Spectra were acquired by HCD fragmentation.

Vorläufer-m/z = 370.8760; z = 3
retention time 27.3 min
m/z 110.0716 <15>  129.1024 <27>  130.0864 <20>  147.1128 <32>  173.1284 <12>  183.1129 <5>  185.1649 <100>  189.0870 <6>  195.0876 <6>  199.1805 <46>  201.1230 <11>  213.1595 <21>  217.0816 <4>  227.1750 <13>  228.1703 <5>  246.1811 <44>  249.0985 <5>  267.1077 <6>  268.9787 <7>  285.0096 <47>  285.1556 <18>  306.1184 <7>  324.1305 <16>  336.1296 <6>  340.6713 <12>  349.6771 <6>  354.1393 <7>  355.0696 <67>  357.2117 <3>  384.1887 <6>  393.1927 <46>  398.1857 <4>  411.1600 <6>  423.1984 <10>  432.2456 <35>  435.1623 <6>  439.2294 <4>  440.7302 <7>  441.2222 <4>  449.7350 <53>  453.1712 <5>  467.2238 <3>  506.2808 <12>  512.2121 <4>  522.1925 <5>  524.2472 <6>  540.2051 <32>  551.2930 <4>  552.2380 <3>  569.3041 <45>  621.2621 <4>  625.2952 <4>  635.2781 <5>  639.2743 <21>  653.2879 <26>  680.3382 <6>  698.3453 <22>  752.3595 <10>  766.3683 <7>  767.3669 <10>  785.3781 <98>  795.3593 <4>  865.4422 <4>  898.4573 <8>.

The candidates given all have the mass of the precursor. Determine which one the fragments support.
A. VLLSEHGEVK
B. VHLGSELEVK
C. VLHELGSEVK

Option A, VLLSEHGEVK. The counts of b and y ions that match are 14 for A, 4 for B and 7 for C.

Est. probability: 99%
Annotated peaks: 110.0716 (imm. H) | 129.1024 (y(1)-H2O) | 130.0864 (y(1)-NH3) | 147.1128 (y(1)) | 173.1284 (internal LS-CO) | 183.1129 (internal LS-H2O) | 185.1649 (a(2)) | 189.0870 (internal SE-CO) | 195.0876 (internal HG) | 199.1805 (internal LL-CO) | 201.1230 (internal LS) | 213.1595 (b(2)) | 217.0816 (internal SE) | 227.1750 (internal LL) | 228.1703 (y(2)-H2O) | 246.1811 (y(2)) | 249.0985 (internal EH-H2O) | 267.1077 (internal EH) | 285.1556 (y(5)++) | 306.1184 (internal EHG-H2O) | 324.1305 (internal EHG) | 336.1296 (internal SEH-H2O) | 340.6713 (y(6)-H2O++) | 349.6771 (y(6)++) | 354.1393 (internal SEH) | 357.2117 (y(3)-H2O) | 384.1887 (y(7)-H2O++) | 393.1927 (y(7)++) | 411.1600 (internal SEHG) | 423.1984 (internal HGEV) | 432.2456 (y(4)) | 440.7302 (y(8)-H2O++) | 441.2222 (y(8)-NH3++) | 449.7350 (y(8)++) | 453.1712 (internal EHGE) | 467.2238 (internal LSEH) | 506.2808 (y(9)++) | 551.2930 (y(5)-H2O) | 569.3041 (y(5)) | 680.3382 (y(6)-H2O) | 698.3453 (y(6)) | 767.3669 (y(7)-H2O) | 785.3781 (y(7)) | 865.4422 (b(8)) | 898.4573 (y(8))